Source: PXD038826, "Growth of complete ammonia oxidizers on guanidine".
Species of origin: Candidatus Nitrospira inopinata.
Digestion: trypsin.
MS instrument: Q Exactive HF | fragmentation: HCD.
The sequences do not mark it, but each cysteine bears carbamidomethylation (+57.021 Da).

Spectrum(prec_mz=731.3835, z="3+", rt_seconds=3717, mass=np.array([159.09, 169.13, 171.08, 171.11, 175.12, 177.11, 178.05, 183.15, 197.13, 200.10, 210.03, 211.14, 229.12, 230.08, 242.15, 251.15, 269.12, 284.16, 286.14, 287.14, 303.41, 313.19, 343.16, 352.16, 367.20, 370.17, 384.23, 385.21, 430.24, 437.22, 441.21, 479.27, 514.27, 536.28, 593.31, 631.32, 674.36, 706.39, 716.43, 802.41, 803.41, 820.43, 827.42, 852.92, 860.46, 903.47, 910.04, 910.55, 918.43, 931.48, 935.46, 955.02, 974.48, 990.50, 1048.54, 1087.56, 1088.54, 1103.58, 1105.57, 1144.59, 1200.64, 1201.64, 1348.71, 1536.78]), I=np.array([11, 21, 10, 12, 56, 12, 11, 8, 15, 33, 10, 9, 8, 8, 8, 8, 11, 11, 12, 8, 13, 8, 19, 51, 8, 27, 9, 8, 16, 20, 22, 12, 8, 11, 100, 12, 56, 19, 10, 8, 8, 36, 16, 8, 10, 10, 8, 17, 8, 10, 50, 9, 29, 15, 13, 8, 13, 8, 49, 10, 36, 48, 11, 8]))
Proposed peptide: GK[Carbamyl]HLFSGGFLGLDNIGVFDR [85%]
Modified residues: carbamylation on K2
Formula: C100H150N28O28
Error: +5.1 ppm
Matched intensity: 57%
Bonds covered: 12 of 19
Protein: Mannosylglycerate hydrolase MGH1-like glycoside hydrolase domain-containing protein (NITINOP_0664, A0A0S4KMP4)
Order not shown by the fragments: G1-L4, F5-G8, F18-D19
Annotated peaks: 171.11 (internal-LG), 175.12 (y1), 229.12 (internal-LD), 230.08 (internal-DN), 251.15 (internal-HL), 286.14 (internal-GLD), 343.16 (internal-LDN), 384.23 (internal-NIGV), 437.22 (y3), 479.27 (b4), 536.28 (y4), 593.31 (y5), 674.36 (y12-H2O^2), 706.39 (y6), 820.43 (y7), 827.42 (b8), 918.43 (y8-NH3), 935.46 (y8), 974.48 (b9), 1048.54 (y9), 1087.56 (b10), 1088.54 (y10-NH3), 1105.57 (y10), 1144.59 (b11), 1200.64 (y11-H2O), 1201.64 (y11-H2O+i)